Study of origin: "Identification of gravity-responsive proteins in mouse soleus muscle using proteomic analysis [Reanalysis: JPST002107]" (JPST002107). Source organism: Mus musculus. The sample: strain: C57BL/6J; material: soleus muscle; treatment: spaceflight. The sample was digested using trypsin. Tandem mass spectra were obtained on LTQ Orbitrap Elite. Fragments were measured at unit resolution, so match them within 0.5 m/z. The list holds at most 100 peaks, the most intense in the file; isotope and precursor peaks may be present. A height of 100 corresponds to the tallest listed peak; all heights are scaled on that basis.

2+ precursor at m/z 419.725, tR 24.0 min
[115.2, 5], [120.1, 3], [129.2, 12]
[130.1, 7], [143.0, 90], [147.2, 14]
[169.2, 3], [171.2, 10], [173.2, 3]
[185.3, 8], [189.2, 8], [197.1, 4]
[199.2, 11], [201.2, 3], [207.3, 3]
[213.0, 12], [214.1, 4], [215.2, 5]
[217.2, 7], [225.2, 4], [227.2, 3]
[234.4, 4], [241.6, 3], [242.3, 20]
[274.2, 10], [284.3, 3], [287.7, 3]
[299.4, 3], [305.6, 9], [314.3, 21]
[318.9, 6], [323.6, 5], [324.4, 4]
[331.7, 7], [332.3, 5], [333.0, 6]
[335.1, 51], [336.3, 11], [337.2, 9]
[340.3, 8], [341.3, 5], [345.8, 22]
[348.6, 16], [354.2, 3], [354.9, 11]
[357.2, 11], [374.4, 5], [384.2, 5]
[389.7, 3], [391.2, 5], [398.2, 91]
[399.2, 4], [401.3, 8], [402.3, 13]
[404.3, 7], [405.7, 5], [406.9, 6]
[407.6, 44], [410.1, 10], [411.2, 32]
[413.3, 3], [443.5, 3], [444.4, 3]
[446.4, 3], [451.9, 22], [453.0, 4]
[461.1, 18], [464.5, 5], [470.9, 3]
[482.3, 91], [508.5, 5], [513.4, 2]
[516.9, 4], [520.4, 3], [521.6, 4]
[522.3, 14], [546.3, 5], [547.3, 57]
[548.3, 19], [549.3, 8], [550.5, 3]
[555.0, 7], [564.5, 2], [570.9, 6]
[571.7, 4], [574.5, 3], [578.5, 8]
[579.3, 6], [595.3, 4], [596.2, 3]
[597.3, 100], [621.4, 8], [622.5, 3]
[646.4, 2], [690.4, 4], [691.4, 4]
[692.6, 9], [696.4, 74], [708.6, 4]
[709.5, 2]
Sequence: [Carbamyl]-VVDPTHK
How sure: 0.70
Lower-ranked matches: anything else (prob. 0.30)
Measured neutral mass: 837.435 Da
Assignments: 129.2 -> y1-H2O; 143.0 -> b1; 147.2 -> y1; 348.6 -> y6²⁺; 357.2 -> b3; 482.3 -> y4; 597.3 -> y5; 696.4 -> y6